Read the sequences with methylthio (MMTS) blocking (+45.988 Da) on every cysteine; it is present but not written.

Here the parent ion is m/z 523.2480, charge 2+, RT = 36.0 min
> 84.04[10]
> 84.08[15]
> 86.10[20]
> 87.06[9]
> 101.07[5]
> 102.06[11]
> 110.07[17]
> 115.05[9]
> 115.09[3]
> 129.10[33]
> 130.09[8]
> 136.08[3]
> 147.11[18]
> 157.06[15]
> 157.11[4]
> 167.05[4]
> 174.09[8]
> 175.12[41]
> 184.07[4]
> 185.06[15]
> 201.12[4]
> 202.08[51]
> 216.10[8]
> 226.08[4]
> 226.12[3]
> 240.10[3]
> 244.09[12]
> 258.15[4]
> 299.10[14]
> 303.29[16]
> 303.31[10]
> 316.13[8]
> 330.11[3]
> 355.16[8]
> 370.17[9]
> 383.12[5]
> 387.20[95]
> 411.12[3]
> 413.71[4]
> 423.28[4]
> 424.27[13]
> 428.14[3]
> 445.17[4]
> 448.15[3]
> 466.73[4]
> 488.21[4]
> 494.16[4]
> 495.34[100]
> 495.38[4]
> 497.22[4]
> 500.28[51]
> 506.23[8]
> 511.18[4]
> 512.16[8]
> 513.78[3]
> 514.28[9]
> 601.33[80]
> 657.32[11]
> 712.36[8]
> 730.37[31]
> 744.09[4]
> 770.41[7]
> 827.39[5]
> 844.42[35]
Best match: SNNETLPDR - very high
Calculated monoisotopic mass: 1044.4836 Da; Explained intensity: 59%; From protein: NEDD4-binding protein 2-like 2 (N4bp2, F8VQG7); Order not shown by the fragments: S1-N2, P7-D8
Matched peaks:
immonium E-H2O	84.04
immonium L/I	86.10
immonium N	87.06
immonium E	102.06
y1-H2O	157.11
a2	174.09
y1	175.12
b2-H2O	184.07
b2-NH3	185.06
b2	202.08
int NE-CO	216.10
int NE-H2O	226.08
int NE	244.09
b3-NH3	299.10
b3	316.13
y3-NH3	370.17
y3	387.20
y7-H2O++	413.71
b4-NH3	428.14
b4	445.17
y4	500.28
y5	601.33
y6-H2O	712.36
y6	730.37
y7-NH3	827.39
y7	844.42

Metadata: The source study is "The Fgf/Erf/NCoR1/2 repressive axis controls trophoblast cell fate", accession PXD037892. Sample origin: Mus musculus. Experimental condition: strain: TSGFP trophoblast stem cell line; material: trophoblast stem cells; genotype: Tbl1x-3xFlag overexpression; treatment: PD0325901; dose: 3 µM; extract: anti-FLAG co-immunoprecipitation of nuclear extract, on-bead digest; method: Q Exactive HF. Protein cleavage by trypsin. Dissociation method: HCD.